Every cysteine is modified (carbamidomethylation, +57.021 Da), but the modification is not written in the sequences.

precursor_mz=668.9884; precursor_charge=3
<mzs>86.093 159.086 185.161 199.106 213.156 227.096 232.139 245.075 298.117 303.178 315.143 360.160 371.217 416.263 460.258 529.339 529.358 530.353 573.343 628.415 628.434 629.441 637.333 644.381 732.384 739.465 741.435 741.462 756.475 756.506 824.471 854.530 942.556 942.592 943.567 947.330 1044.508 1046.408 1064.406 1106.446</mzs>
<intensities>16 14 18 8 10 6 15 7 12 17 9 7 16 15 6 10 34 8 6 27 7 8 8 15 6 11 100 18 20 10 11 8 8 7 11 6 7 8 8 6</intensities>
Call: MNSEEEDEVWQVIIGAR (prob. 90%)
Theoretical neutral mass: 2003.9259 Da
Matched intensity: 16%
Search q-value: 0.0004
From protein: Diablo IAP-binding mitochondrial protein (DIABLO, Q9NR28)
Location: 124-140
Assignments:
m/z 628.415: y6
m/z 756.475: y7
m/z 303.178: y3
m/z 416.263: y4
m/z 942.556: y8

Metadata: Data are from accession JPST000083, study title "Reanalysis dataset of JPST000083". Sample organism: Homo sapiens. Sample details: strain: 414C2 induced pluripotent stem cell line; material: cells. Proteins were cut into peptides with trypsin. Acquired on TripleTOF 5600.